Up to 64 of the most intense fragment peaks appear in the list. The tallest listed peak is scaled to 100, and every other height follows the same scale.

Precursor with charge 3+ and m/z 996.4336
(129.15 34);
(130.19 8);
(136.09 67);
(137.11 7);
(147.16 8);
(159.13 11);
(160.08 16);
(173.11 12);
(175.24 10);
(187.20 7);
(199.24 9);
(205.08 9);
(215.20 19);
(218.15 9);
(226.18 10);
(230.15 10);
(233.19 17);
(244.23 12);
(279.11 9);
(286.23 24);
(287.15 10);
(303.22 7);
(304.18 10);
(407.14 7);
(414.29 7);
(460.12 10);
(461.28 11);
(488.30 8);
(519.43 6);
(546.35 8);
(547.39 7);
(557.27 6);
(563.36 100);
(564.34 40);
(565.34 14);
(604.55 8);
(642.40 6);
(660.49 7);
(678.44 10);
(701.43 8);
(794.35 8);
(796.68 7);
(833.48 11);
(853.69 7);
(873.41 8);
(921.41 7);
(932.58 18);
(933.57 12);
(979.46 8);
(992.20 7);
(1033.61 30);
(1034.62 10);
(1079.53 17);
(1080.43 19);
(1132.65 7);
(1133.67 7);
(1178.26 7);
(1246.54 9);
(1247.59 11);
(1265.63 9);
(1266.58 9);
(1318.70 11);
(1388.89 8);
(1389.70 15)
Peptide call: MTAYDKYMYDNYYSVGTKDDPYAGR 0.99
Modifications: none
Monoisotopic mass: 2986.2790 Da
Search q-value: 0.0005
Neutral mass: 2986.279 Da
Labelled peaks: 563.36 y5 | 136.09 imm. Y | 564.34 y5 isotope | 1033.61 b17(2+) | 286.23 b3-H2O or y3-NH3 | 215.20 y2-NH3 or b2-H2O | 1079.53 y10 | 233.19 b2 | 461.28 y8(2+) | 175.24 y1 | 304.18 b3 | 678.44 y6 | 205.08 a2 | 1265.63 y12 | 873.41 b7 | 546.35 y5-NH3 | 303.22 y3 | 796.68 y14(2+) | 921.41 y8 | 660.49 y6-H2O

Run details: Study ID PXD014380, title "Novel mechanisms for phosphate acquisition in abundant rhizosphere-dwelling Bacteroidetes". Biological source: Flavobacterium sp. 316. The digest was prepared with trypsin. Spectra from Orbitrap Fusion ETD. MS2 resolution: low (0.5 m/z tolerance).